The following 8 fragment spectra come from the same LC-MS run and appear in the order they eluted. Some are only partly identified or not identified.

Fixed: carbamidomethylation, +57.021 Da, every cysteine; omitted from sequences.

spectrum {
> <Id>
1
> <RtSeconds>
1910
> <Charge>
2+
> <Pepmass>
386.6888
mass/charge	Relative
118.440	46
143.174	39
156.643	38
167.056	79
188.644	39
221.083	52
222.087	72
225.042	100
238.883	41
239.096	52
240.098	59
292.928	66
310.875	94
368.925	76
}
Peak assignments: no assignments
Possible identities: unknown

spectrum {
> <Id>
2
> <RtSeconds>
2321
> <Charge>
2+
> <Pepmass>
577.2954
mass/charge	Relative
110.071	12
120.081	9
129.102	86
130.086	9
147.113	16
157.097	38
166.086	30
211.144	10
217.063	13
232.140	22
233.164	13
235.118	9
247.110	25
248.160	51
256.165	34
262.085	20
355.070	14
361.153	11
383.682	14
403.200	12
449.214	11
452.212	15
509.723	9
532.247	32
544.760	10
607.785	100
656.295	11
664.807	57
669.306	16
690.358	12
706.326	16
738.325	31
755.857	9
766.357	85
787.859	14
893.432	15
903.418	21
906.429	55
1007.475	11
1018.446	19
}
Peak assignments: 120.081 [imm(F)], 129.102 [y1-H2O+], 130.086 [y1-NH3+], 147.113 [y1+], 248.160 [y2+], 690.358 [b6+], 906.429 [b8+], 1007.475 [b9+]
Possible identities:
#1 RFLGSETDTK [75%]
Likely interfering peptide: GVVM[Oxidation]NPVDHPHGGGEGR, charge 3, m/z 577.61; its peaks: 157.097 [b2+], 232.140 [y2+], 256.165 [b3+], 403.200 [b4+], 532.247 [y6+], 669.306 [y7+], 766.357 [y8+], 903.418 [y9+], 1018.446 [y10+]

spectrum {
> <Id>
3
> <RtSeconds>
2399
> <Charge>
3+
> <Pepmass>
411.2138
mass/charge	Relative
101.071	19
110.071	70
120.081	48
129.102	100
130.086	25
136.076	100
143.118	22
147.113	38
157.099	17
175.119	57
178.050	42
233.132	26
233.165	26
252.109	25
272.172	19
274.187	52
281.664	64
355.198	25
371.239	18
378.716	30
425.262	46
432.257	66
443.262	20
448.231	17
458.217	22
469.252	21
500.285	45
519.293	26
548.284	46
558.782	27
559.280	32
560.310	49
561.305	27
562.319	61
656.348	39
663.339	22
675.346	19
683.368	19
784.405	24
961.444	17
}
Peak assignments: no assignments
Possible identities: no confident match

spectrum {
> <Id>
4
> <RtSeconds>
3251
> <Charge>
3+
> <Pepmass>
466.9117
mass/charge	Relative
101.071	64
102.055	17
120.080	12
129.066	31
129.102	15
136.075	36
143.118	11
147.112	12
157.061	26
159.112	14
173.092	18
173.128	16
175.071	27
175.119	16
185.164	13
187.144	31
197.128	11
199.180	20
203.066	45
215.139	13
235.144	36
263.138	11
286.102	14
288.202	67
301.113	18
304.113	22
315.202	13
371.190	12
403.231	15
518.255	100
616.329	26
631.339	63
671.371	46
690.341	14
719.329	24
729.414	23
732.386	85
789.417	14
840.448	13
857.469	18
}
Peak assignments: no assignments
Possible identities: no peptide assigned
Several fragments fit a peptide of similar m/z: SDTIDDLR, charge 2, m/z 467.72; its peaks: 175.119 [y1+], 203.066 [b2+], 288.202 [y2+], 304.113 [b3+], 403.231 [y3+], 518.255 [y4+], 631.339 [y5+], 732.386 [y6+]

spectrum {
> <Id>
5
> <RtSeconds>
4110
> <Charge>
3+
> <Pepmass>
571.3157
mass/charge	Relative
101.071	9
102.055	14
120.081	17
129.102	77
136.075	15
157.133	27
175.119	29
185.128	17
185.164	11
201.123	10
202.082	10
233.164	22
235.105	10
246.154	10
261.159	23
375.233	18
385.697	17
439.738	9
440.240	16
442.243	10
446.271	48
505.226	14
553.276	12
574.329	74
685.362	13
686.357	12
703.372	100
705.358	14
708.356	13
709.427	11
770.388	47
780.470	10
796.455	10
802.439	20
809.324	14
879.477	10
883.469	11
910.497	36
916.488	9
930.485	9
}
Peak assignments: no assignments
Possible identities: no peptide assigned

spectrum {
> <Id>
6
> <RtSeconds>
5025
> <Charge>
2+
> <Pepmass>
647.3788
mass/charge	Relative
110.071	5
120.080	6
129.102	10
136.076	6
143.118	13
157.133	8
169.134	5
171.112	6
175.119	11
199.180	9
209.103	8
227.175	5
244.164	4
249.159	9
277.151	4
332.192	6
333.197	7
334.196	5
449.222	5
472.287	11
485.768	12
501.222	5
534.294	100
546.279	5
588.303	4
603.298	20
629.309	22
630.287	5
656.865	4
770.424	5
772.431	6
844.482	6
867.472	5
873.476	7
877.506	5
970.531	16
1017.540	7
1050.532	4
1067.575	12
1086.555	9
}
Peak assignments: 175.119 [y1+], 199.180 [a2+], 227.175 [b2+], 485.768 [y9++], 534.294 [y10++], 588.303 [y5+], 772.431 [y7+], 873.476 [y8+], 970.531 [y9+], 1067.575 [y10+]
Possible identities:
#1 LLPPTAIVNAER [95%]
Molecular formula: C58H100N16O17; Share of listed intensity explained: 45%; Stretches of unproven order: A6-I7, V8-E11

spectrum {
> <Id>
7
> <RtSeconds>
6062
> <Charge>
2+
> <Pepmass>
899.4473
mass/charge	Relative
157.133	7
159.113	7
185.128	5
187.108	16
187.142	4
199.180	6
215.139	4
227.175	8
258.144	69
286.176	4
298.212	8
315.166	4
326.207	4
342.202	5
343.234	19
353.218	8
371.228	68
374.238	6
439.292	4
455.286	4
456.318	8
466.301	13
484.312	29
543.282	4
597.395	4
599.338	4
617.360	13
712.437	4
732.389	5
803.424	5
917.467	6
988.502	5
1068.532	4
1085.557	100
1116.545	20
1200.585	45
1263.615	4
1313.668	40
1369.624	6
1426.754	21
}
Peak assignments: no assignments
Possible identities: no reliable match
Several fragments fit a peptide of similar m/z: SVAIILDPANADGSVGAVK, charge 2, m/z 898.99; its peaks: 187.108 [b2+], 258.144 [b3+], 371.228 [b4+], 374.238 [y4+], 484.312 [b5+], 597.395 [b6+], 617.360 [y7+], 732.389 [y8+], 803.424 [y9+], 917.467 [y10+], 988.502 [y11+], 1085.557 [y12+], 1200.585 [y13+], 1313.668 [y14+], 1426.754 [y15+]

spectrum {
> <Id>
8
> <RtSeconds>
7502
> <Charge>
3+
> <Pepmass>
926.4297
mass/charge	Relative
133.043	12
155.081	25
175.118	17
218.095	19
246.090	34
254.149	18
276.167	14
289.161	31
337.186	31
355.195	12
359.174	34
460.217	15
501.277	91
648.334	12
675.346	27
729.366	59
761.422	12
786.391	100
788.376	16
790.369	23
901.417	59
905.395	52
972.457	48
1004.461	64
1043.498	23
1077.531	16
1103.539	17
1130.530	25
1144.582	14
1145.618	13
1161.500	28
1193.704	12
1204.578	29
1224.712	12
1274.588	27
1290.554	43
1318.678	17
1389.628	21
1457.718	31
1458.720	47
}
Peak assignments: no assignments
Possible identities: unassigned
Several fragments fit a peptide of similar m/z: NMITGAAQMDGAILVCSAADGPMPQTR, charge 3, m/z 926.10; its peaks: 175.118 [y1+], 246.090 [b2+], 276.167 [y2+], 359.174 [b3+], 501.277 [y4+], 729.366 [y6+], 786.391 [y7+], 901.417 [y8+], 972.457 [y9+], 1043.498 [y10+], 1130.530 [y11+], 1161.500 [b12+], 1274.588 [b13+], 1290.554 [y12+], 1389.628 [y13+]

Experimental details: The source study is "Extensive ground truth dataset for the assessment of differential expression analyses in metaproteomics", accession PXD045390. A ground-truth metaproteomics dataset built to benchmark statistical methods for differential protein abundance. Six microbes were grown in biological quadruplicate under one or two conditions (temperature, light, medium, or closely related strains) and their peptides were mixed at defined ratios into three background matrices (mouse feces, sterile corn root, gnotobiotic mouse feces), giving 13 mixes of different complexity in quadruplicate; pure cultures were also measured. Protease: trypsin. Instrument: Orbitrap Exploris 480 (fragmentation by HCD).